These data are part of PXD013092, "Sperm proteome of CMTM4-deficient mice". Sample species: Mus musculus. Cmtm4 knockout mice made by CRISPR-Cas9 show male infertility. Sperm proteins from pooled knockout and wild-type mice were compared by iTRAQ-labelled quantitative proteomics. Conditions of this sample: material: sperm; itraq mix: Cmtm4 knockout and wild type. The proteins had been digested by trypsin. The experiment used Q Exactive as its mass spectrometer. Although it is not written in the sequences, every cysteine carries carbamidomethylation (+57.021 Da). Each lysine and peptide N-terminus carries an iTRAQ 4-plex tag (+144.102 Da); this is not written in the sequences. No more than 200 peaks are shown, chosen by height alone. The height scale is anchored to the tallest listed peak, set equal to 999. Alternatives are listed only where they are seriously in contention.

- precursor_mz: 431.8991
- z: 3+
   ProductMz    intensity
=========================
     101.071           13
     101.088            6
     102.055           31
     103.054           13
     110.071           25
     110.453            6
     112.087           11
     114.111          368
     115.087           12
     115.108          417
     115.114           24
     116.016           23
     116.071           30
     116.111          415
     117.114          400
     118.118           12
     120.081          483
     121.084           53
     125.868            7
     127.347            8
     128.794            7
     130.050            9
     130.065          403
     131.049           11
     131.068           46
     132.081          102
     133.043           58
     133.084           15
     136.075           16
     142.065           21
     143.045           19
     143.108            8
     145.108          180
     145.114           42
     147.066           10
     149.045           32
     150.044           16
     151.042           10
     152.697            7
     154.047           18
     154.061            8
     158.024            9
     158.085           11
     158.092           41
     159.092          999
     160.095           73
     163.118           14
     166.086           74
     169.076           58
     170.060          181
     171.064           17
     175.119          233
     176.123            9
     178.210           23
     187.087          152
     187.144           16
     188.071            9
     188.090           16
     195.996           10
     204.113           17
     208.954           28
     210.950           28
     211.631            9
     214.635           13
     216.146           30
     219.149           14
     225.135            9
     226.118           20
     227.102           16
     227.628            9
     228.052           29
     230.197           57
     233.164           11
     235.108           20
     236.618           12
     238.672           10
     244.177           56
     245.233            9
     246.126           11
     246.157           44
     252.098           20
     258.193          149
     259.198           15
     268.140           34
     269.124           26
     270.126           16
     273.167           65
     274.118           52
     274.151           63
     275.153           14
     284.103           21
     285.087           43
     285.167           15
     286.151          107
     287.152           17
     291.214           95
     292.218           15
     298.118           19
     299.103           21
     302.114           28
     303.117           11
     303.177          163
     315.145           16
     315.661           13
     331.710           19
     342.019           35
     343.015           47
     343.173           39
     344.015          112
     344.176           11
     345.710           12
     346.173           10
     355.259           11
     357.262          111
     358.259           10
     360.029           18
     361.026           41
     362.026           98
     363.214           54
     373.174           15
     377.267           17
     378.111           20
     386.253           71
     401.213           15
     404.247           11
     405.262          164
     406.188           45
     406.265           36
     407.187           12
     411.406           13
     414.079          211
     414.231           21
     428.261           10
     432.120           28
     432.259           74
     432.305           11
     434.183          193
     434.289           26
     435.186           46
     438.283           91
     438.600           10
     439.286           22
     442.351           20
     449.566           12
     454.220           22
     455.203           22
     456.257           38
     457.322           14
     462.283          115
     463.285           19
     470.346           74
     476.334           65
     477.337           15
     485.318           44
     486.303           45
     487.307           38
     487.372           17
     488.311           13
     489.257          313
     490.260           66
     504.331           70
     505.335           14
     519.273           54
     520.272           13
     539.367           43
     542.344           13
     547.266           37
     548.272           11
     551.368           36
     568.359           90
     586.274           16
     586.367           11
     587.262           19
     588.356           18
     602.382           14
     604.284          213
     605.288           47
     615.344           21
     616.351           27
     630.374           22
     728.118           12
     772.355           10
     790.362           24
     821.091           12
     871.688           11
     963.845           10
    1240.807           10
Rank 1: IFVWDWQR (prob. 99%)
PTMs: only the fixed ones | Molecular formula: C61[13C]3H88N15[15N]O13 | Calculated mass: 1292.6788 Da | Mass error: -2.6 ppm | Intensity explained: 52% | Backbone bonds with an ion: 7 of 7 | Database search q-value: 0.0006 | Measured neutral mass: 1292.675 Da
What each peak is: 175.119: y1 | 303.177: y2 | 489.257: y3 | 604.284: y4 | 790.362: y5 | 346.173: y7³⁺ | 258.193: b1 | 405.262: b2 | 504.331: b3 | 158.092: y1-NH3 | 285.167: y2-H2O | 286.151: y2-NH3 | 236.618: y3-NH3²⁺ | 586.274: y4-H2O | 587.262: y4-NH3 | 772.355: y5-H2O | 230.197: a1 | 377.267: a2 | 476.334: a3 | 274.118: int WD-CO | 287.152: int WQ-CO | 302.114: int WD | 315.145: int WQ | 101.071: imm(Q) | 112.087: imm(R-NH3) | 120.081: imm(F) | 159.092: imm(W) | 145.108: whole tag | 114.111: tag reporter | 115.108: tag reporter | 115.114: tag reporter | 116.111: tag reporter | 117.114: tag reporter | 118.118: tag reporter+i | 121.084: imm(F)+i | 160.095: imm(W)+i | 176.123: y1+i | 259.198: b1+i | 303.117: int WD+i | 406.265: b2+i | 477.337: a3+i | 490.260: y3+i | 505.335: b3+i | 605.288: y4+i